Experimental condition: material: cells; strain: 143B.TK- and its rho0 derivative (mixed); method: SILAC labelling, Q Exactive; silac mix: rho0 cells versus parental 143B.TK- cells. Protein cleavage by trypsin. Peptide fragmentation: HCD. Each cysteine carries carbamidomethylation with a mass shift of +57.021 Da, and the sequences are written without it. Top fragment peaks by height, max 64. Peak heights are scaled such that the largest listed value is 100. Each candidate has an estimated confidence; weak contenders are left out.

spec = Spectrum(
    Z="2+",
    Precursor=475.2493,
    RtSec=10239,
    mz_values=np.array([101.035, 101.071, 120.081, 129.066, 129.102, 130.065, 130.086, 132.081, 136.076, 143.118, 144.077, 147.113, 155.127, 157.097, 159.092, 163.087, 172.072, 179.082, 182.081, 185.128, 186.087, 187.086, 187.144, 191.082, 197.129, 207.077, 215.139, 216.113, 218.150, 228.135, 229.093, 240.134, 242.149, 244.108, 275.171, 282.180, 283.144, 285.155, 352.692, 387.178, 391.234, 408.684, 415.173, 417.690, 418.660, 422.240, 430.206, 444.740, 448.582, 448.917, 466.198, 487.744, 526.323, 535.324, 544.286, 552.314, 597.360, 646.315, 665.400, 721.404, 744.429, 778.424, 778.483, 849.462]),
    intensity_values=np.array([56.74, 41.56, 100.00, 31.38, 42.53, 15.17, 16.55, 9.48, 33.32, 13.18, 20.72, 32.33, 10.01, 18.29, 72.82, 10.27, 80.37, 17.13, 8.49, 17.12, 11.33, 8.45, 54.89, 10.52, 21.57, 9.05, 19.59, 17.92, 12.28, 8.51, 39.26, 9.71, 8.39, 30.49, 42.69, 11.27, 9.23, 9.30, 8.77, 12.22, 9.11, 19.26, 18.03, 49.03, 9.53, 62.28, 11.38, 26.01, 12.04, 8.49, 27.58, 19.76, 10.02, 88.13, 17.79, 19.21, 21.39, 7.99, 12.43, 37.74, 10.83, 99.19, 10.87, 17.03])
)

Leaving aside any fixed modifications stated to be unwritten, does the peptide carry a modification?
Yes. The peptide carries the following: carbamylation on the N-terminus.

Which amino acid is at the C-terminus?
Lysine (K)

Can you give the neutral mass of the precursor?
In daltons, 948.484, from (m/z − 1.00728) × 2.

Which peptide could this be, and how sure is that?
[+43.0058]-GAGWLFGAK
Confidence in the match: 0.99
Other possibilities: n/a

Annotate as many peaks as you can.
b1+ at 101.035; int(AG-CO) at 101.071; imm. F at 120.081; int(AG) at 129.066; y1-H2O+ at 129.102; y1-NH3+ at 130.086; a2+ at 144.077; y1+ at 147.113; imm. W at 159.092; b2+ at 172.072; int(GW-CO) at 216.113; y2+ at 218.150; b3+ at 229.093; int(GW) at 244.108; y3+ at 275.171; y6-NH3++ at 352.692; a4+ at 387.178; b4+ at 415.173; y4+ at 422.240; y5+ at 535.324; y6+ at 721.404; y7+ at 778.424; y8+ at 849.462

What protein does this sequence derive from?
Serine/threonine-protein phosphatase 6 catalytic subunit (PPP6C, O00743), residues 211 to 219.

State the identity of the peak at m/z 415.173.
The ion b4+ accounts for m/z 415.173: the first 4 residues (GAGW), charge 1+.

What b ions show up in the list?
b1, b2, b3 and b4.